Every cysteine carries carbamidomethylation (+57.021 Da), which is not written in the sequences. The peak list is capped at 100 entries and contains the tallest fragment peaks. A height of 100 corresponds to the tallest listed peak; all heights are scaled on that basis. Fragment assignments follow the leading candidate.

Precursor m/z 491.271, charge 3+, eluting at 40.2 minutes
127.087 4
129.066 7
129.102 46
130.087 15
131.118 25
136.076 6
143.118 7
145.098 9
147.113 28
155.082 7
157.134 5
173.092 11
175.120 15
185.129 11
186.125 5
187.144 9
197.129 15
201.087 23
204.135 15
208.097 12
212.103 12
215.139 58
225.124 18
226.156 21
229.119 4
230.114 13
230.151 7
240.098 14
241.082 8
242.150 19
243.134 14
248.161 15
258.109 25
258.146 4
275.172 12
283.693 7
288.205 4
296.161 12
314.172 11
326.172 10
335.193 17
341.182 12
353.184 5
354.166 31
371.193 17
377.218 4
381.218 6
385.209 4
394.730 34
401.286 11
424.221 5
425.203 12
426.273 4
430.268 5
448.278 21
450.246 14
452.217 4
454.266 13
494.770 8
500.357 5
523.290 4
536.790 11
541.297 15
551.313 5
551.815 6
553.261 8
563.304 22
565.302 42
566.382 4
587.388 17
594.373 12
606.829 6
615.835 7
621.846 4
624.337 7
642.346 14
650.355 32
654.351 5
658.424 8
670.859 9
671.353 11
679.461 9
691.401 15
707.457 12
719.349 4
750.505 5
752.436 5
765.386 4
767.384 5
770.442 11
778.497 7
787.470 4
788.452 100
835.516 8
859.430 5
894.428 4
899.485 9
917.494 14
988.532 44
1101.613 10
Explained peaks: y1 at 147.113, y2 at 248.161, y3 at 335.193, y4 at 448.278, y5 at 563.304, y6 at 691.401, y7 at 788.452, y7(2+) at 394.730, y8 at 917.494, y9 at 988.532, y9(2+) at 494.770, y10 at 1101.613, y10(2+) at 551.313, y11(2+) at 615.835, b2 at 242.150, b3 at 371.193, y1-H2O at 129.102, y1-NH3 at 130.087, y2-H2O at 230.151, y4-H2O at 430.268, y7-H2O at 770.442, y8-H2O at 899.485, y8-H2O(2+) at 450.246, y11-H2O(2+) at 606.829, y12-H2O(2+) at 670.859, y12-NH3(2+) at 671.353, b2-NH3 at 225.124, b3-H2O at 353.184, b3-NH3 at 354.166, b12-H2O(2+) at 654.351, internal EIA-H2O at 296.161, internal EIA at 314.172, internal PKD at 341.182, internal PKDL at 454.266, internal PKDLS at 541.297, internal PKDLST at 642.346, y10(2+) iso1 at 551.815
Proposed peptides:
  IQEIAEPKDLSTK (99%)
Elemental formula: C64H110N16O23 | Monoisotopic mass: 1470.7930 Da | Explained intensity: 49% | Cleavages seen: 11 of 12 | Protein match: Hemogen (HEMGN, Q9BXL5) | Location: 301-313 | Order not shown by the fragments: I1-Q2

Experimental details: Taxon: Homo sapiens. Experimental condition: clinical group: histologically normal; time: fetal; material: liver; extract: basic reversed-phase peptide fractionation; method: basic reversed-phase fractionation, LTQ Orbitrap Elite; fraction: 21. Enzymatic digestion was performed using trypsin. Frag. method: HCD.